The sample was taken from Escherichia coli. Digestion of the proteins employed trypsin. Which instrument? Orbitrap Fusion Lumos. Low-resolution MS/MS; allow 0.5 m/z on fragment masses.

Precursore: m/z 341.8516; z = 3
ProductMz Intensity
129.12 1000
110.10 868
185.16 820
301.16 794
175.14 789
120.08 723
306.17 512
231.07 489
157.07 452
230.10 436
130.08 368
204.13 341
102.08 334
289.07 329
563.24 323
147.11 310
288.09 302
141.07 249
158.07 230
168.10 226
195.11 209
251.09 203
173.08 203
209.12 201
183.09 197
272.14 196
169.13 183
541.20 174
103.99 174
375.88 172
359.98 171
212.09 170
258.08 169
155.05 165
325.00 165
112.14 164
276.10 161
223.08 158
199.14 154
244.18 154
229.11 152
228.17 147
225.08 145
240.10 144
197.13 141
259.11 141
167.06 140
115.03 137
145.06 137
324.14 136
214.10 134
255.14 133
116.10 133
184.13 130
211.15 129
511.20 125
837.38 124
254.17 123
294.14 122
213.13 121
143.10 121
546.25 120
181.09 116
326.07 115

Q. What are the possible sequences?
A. {"QFGKGSIMR": "95%"}

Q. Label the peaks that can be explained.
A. 175.14 is y1; 306.17 is y2; 563.24 is y5; 276.10 is b2; 231.07 is b4++; 359.98 is b7++; 157.07 is y1-H2O; 288.09 is y2-H2O; 258.08 is b2-H2O; 103.99 is M immonium; 120.08 is F immonium

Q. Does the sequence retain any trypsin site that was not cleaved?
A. n = 1; after K4.

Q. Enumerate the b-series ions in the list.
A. b2, b4 and b7.